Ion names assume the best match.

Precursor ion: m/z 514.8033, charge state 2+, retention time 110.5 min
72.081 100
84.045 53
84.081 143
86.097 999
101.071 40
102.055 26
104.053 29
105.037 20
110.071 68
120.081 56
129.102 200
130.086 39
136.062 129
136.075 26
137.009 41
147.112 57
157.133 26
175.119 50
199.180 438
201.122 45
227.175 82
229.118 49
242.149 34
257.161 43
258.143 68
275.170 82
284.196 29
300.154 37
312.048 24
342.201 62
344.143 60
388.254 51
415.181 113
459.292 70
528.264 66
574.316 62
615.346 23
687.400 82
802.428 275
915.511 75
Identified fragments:
* 147.112 = y1
* 275.170 = y2
* 388.254 = y3
* 459.292 = y4
* 574.316 = y5
* 687.400 = y6
* 802.428 = y7
* 915.511 = y8
* 227.175 = b2
* 342.201 = b3
* 129.102 = y1-H2O
* 130.086 = y1-NH3
* 257.161 = y2-H2O
* 258.143 = y2-NH3
* 199.180 = a2
* 201.122 = LD-CO internal
* 229.118 = LD internal
* 242.149 = LQ internal
* 300.154 = LDA internal
* 344.143 = DLD internal
* 415.181 = DLDA internal
* 84.045 = imm(Q-NH3)
* 84.081 = imm(K-NH3)
* 86.097 = imm(L/I)
* 101.071 = imm(Q)
Candidates, best first:
  LLDLDALQK (prob. 0.99)
Calculated mass: 1027.5914 Da | Precursor error: +0.7 ppm | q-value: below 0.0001 | Neutral mass: 1027.592 Da

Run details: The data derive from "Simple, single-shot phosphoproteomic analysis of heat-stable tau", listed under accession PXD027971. Organisms in this study: Macaca mulatta and Rattus norvegicus. Recorded for this sample: material: dorsolateral prefrontal cortex; time: 25.3 years of age; age group: aged; extract: heat-stable fraction, total lysate (unenriched). Digestion: trypsin. Spectra from Q Exactive.